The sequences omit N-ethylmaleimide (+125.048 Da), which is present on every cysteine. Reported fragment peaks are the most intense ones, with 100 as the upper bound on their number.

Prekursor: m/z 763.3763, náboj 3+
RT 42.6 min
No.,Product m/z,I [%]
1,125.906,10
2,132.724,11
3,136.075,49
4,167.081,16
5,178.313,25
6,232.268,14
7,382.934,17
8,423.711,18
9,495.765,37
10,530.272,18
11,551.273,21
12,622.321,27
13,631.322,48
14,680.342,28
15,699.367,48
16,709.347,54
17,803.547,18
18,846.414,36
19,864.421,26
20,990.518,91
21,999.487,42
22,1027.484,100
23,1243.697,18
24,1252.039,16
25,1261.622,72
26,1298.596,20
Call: RYSSVSPSYPSSPALSATSSTR [very likely, 90%]
Modifications: none
Error: -0.4 ppm
Intensity explained: 78%
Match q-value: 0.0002
From protein: BY PROTMAP: gi|472585976|gb|EMS23518.1| NADPH:quinone reductase Zn-dependent oxidoreductase [Rhodosporidium toruloides NP11] gi|647395625|emb|CDR37196.1| RHTO0S02e11848g1_1 [Rhodosporidium toruloides] (FGENESH: predicted gene_5.171, A0A0K3CDY3)
Taxon: Rhodotorula toruloides
Precursor neutral mass: 2287.107 Da
Stretches of unproven order: R1-S6, P7-S8, P10-S12, P13-L15, T18-R22
Peak identities:
mz,ion
136.075,immonium Y
423.711,b8-H2O(2+)
495.765,y10(2+)
530.272,y11-H2O(2+)
551.273,y5
622.321,y6
631.322,y13(2+)
680.342,b6
709.347,y7
846.414,b8-H2O
864.421,b8
990.518,y10
999.487,a9
1027.484,b9
1261.622,y13
1298.596,b12

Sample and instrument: Species listed for the study: Yarrowia lipolytica and Rhodotorula toruloides. Conditions of this sample: strain: IFO0880; material: cells; method: label-free data-dependent acquisition, Orbitrap Fusion Lumos. Protease: trypsin. Fragmentation type: HCD.